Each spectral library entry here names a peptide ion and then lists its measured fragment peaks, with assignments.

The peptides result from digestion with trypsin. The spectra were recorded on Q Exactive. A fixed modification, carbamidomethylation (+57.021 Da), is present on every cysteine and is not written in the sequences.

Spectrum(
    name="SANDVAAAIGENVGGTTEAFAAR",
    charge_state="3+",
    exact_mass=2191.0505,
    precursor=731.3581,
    productMz=[1348.621, 1178.530, 1091.490, 1079.554, 980.686, 980.484, 976.467, 962.476, 923.466, 919.452, 866.440, 813.407, 766.387, 765.396, 733.365, 700.332, 664.340, 634.297, 629.295, 577.275, 535.304, 487.215, 464.263, 459.225, 400.185, 388.148, 361.199, 317.193, 301.115, 284.198, 246.967, 246.157, 230.077, 214.119, 210.026, 187.072, 178.053, 175.119, 171.113, 159.077],
    rel_int=[13, 29, 16, 10, 4, 100, 24, 13, 24, 14, 5, 5, 4, 18, 30, 9, 13, 32, 5, 4, 10, 4, 9, 4, 5, 12, 4, 5, 11, 4, 8, 5, 8, 10, 22, 4, 5, 12, 13, 10],
    ion=["", "", "", "y11", "", "y10", "", "y10-H2O", "y9", "", "y8", "b9", "", "y7", "", "b8", "y6", "", "b7", "", "y5", "b5", "y4", "a5", "ANDV internal", "b4", "", "y3", "AND internal", "", "", "y2", "ND internal", "NV internal", "", "GE internal", "", "y1", "VA internal", "b2"]
)
Assignment confidence: 99%